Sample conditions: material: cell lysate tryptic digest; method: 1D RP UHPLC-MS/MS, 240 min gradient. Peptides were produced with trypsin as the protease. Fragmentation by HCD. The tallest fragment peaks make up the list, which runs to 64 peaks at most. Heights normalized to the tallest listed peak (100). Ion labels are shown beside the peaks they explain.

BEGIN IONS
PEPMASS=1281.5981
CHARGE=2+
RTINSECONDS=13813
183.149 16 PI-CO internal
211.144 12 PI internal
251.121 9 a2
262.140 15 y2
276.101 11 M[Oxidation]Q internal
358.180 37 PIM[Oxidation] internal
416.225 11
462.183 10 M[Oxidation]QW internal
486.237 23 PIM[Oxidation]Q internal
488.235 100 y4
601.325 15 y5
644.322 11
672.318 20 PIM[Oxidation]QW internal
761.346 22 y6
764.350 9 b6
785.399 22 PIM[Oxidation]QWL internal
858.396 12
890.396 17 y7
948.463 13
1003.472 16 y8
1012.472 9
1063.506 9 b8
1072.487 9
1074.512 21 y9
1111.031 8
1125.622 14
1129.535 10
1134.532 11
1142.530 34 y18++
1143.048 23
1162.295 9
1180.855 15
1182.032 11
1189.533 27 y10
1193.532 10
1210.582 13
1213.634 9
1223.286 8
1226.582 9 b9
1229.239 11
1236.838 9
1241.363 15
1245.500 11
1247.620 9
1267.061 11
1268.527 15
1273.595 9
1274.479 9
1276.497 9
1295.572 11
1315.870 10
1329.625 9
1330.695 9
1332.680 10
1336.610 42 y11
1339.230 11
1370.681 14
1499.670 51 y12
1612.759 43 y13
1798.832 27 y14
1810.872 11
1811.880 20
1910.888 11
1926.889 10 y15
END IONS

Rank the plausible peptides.
FMPIM[Oxidation]QWLYFDALEC[Carbamidomethyl]LPEDK
Est. probability: 0.85
Lower-ranked matches: FM[Oxidation]PIMQWLYFDALEC[Carbamidomethyl]LPEDK, 0.15

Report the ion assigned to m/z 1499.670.
The peak at m/z 1499.670 comes from y12, that is, the last 12 residues (YFDALECLPEDK), charge 1+.